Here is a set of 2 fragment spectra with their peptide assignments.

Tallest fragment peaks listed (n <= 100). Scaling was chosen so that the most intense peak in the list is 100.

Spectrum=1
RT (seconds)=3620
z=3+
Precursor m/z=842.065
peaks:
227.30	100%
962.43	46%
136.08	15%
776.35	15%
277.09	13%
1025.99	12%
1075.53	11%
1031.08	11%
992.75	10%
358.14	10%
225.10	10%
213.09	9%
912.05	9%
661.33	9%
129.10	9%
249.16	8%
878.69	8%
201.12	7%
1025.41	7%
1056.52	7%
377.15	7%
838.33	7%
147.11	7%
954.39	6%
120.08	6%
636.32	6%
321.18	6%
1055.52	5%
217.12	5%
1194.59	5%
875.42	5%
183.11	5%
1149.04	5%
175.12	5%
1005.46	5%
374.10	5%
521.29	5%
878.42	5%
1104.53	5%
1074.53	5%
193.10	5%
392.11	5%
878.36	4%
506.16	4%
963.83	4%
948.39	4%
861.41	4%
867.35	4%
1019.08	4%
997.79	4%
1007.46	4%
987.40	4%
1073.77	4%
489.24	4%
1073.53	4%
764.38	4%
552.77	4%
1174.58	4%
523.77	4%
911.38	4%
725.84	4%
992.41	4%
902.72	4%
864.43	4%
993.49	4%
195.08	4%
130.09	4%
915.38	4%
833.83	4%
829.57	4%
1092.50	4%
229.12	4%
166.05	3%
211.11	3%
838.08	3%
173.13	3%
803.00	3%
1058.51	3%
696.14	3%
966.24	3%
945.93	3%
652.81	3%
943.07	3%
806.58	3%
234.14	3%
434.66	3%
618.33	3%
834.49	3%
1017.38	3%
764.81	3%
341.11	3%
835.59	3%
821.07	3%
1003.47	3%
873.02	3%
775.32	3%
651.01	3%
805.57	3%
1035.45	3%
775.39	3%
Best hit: EVM(+15.99)VDDRLVTM(+15.99)QIWDTAGQER, 90%
Species: Homo sapiens
Observed mass: 2523.173 Da
Marked peaks:
175.12 → y1
201.12 → a2
211.11 → b2-H2O
229.12 → b2
358.14 → b3-H2O
377.15 → internal TM(+15.99)Q
489.24 → y4
661.33 → y6
776.35 → y7
962.43 → y8
1055.52 → b9-H2O
1056.52 → b9-H2O M+1
1073.53 → b9
1074.53 → b9 M+1
1075.53 → y9
1174.58 → b10

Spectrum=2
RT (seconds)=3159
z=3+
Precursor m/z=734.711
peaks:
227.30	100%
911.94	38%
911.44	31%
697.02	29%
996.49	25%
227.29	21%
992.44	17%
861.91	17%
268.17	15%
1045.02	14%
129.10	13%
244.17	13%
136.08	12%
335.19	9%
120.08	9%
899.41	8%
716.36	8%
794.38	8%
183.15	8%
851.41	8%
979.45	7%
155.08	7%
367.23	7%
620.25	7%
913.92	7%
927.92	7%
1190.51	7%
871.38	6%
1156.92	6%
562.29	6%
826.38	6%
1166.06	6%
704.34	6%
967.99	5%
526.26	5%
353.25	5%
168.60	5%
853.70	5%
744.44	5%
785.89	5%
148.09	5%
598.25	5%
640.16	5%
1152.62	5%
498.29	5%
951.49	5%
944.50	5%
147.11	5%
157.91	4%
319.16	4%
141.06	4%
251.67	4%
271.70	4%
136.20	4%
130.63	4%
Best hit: LPGIVAEGRDDLYVSDAFHK, 90%
Species: Homo sapiens
Observed mass: 2201.111 Da
Marked peaks:
120.08 → imm F
129.10 → y1-H2O
136.08 → imm Y
147.11 → y1
183.15 → a2
268.17 → b3
367.23 → internal PGIV
562.29 → b11²⁺
697.02 → y19³⁺
704.34 → y6
826.38 → y14²⁺
861.91 → y15²⁺
911.44 → y16²⁺
911.94 → y16²⁺ M+1
967.99 → y17²⁺
996.49 → y18²⁺
1045.02 → y19²⁺

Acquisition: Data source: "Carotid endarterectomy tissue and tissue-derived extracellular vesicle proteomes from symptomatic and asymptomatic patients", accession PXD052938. Species of origin: Homo sapiens. Proteins were subjected to digestion with trypsin. These are HCD spectra acquired on Orbitrap Exploris 480.